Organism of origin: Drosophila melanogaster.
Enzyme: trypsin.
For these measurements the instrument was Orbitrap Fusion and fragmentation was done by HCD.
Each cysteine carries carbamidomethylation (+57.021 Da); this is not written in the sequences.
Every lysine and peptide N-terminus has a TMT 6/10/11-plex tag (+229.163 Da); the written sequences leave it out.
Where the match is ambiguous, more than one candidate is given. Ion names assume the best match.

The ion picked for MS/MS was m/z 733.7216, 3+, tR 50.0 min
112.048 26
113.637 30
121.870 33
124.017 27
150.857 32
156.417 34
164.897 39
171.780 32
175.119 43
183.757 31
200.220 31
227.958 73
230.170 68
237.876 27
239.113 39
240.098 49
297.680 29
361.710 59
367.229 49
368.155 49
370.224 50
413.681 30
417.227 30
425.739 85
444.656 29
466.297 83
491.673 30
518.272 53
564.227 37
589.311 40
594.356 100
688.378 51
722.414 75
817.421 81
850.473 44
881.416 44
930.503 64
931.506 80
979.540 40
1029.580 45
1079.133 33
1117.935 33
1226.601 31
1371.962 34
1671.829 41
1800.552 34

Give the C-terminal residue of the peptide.
Arginine (R)

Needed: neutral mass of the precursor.
2198.143 Da, from (m/z − 1.00728) × 3.

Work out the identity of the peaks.
175.119: y1 | 230.170: cleaved tag | 297.680: b3²⁺ | 361.710: b4²⁺ | 367.229: b1 | 417.227: b5-NH3²⁺ | 425.739: b5²⁺ | 466.297: b2 | 518.272: y4-CH4SO | 589.311: y5-CH4SO | 594.356: b3 | 688.378: y6-CH4SO | 722.414: b4 | 817.421: y7-CH4SO | 850.473: b5 | 881.416: y7 | 930.503: y8-CH4SO

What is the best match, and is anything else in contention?
HVQQQQQVIEVAPM(ox)YR
Estimated probability: 90%
Also possible: HVQQQQQVIEVAP(ox)MYR (5%)
The site of the modification is ambiguous.

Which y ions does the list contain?
y1 and y7.

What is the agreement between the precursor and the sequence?
m/z calculated: 733.7229. Resulting error: -1.8 ppm.